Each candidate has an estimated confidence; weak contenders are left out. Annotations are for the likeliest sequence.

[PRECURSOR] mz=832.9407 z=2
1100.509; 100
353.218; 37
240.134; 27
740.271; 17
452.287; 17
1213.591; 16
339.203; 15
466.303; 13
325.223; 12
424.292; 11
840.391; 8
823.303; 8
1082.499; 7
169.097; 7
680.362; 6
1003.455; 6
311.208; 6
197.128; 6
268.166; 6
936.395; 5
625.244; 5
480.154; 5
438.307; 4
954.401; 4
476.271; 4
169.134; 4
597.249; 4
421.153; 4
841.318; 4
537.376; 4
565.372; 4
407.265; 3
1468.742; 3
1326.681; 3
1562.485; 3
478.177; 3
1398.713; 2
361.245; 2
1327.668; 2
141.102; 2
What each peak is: 1100.509 y9 | 353.218 internal PAAL | 240.134 internal PAA | 740.271 internal PYC[+57.0215]GFD | 452.287 b5 | 1213.591 y10 | 339.203 b4 | 466.303 internal PAALI | 424.292 a5 | 840.391 y7 | 1082.499 y9-H2O | 169.097 internal PA | 680.362 y6 | 1003.455 y8 | 311.208 a4 | 197.128 b2 | 268.166 b3 | 625.244 internal PYC[+57.0215]GF | 480.154 internal C[+57.0215]GFD | 476.271 y4 | 169.134 a2 | 421.153 internal PYC[+57.0215] | 537.376 a6 | 565.372 b6 | 1468.742 y13 | 1326.681 y11 | 478.177 internal PYC[+57.0215]G | 361.245 y3 | 141.102 internal PA-CO
Proposed peptide: VPAALIPYC[+57.0215]GFDTIK
Confidence in the match: 99%
Not ruled out: -
Mods: carbamidomethylation on C9 | Precursor error: +1.5 ppm | Explained intensity: 87% | Precursor neutral mass: 1663.867 Da

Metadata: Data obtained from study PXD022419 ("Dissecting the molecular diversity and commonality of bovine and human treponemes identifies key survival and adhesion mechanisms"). Experimental condition: organism: Treponema phagedenis; material: cell pellet. The digesting enzyme was trypsin. Instrument = Q Exactive.